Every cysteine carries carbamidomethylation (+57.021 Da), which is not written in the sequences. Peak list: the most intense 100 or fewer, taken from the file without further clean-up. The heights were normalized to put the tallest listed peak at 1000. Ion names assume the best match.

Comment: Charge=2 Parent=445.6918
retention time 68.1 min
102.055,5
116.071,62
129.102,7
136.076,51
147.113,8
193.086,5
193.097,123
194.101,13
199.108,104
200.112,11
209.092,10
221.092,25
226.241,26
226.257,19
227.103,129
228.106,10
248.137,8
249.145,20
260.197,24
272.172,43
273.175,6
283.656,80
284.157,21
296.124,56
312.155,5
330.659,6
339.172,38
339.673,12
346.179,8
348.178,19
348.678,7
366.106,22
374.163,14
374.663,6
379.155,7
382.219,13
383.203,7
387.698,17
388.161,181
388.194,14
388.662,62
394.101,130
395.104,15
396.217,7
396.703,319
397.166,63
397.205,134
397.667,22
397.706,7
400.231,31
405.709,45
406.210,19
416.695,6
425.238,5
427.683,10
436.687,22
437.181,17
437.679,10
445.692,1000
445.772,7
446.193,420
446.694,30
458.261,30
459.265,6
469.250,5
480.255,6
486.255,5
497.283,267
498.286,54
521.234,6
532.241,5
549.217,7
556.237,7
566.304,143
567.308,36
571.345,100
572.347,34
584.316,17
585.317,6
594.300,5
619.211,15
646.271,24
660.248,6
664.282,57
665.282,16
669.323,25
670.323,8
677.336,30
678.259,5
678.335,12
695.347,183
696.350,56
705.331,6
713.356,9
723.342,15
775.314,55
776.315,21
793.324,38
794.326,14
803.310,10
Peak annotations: 116.071 -> y1; 272.172 -> y2; 400.231 -> y3; 497.283 -> y4; 249.145 -> y4(2+); 664.282 -> y5; 793.324 -> y6; 397.166 -> y6(2+); 227.103 -> b2; 394.101 -> b3; 619.211 -> b5; 775.314 -> b6; 388.161 -> b6(2+); 382.219 -> y3-H2O; 383.203 -> y3-NH3; 480.255 -> y4-NH3; 566.304 -> y5-H3PO4; 646.271 -> y5-H2O; 283.656 -> y5-H3PO4(2+); 695.347 -> y6-H3PO4; 348.178 -> y6-H3PO4(2+); 209.092 -> b2-H2O; 296.124 -> b3-H3PO4; 521.234 -> b5-H3PO4; 677.336 -> b6-H3PO4; 339.172 -> b6-H3PO4(2+); 379.155 -> b6-H2O(2+); 199.108 -> a2; 366.106 -> a3; 396.703 -> p-H3PO4(2+); 436.687 -> p-H2O(2+); 437.181 -> p-NH3(2+); 445.692 -> p(2+); 549.217 -> int(S[+79.9663]PQR); 102.055 -> imm E; 200.112 -> a2 13C; 228.106 -> b2 13C; 273.175 -> y2 13C; 284.157 -> y5-H3PO4(2+) 13C; 339.673 -> b6-H3PO4(2+) 13C; 348.678 -> y6-H3PO4(2+) 13C; 388.662 -> b6(2+) 13C; 395.104 -> b3 13C; 397.205 -> p-H3PO4(2+) 13C; 397.667 -> y6(2+) 13C; 397.706 -> p-H3PO4(2+) 13C2; 437.679 -> p-NH3(2+) 13C; 446.193 -> p(2+) 13C; 446.694 -> p(2+) 13C2; 498.286 -> y4 13C; 567.308 -> y5-H3PO4 13C; 665.282 -> y5 13C; 678.335 -> b6-H3PO4 13C; 696.350 -> y6-H3PO4 13C; 776.315 -> b6 13C; 794.326 -> y6 13C
Sequences that fit:
1. PES[+79.9663]PQRP [99%]
Chemical formula: C34H56N11O15P
Calculated mass: 889.3695 Da
Error: -0.5 ppm
Intensity explained: 84%
Cleavage: one end was not made by the enzyme

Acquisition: The sample was sourced from Arabidopsis thaliana. Conditions of this sample: strain: Col-0; genotype: wild type; material: root; treatment: abscisic acid (ABA); dose: 50 µM; time: 0 min; extract: phosphopeptide enrichment (HAMMOC). Proteolysis was carried out with trypsin. Tandem mass spectra were obtained on Q Exactive by means of HCD fragmentation.